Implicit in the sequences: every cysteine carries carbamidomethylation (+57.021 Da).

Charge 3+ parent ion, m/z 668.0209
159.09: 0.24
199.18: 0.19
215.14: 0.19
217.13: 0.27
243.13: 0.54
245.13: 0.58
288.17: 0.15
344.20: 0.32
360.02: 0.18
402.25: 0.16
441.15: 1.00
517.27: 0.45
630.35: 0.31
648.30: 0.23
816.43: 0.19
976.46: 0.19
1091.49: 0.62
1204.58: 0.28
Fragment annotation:
y8	1091.49
internal-PF	245.13
b2	243.13
y4	517.27
internal-VPF	344.20
y5	630.35
y9	1204.58
internal-PF-CO	217.13
immonium W	159.09
y6	816.43
y7	976.46
a2	215.14
y3	402.25
Proposed peptides:
1) ELLVPFVIDCWIDNIR: 0.99
Elemental formula: C93H144N22O25S
Calculated monoisotopic mass: 2001.0394 Da
Mass error: +0.7 ppm
Matched intensity: 71%
Bonds covered: 8 of 15
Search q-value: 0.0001
Neutral mass: 2001.041 Da
Order not shown by the fragments: E1-L2, L3-V7, N14-R16

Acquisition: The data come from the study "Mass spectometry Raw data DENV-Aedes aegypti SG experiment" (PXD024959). The study's record names Aedes aegypti and Dengue virus. The digesting enzyme was trypsin.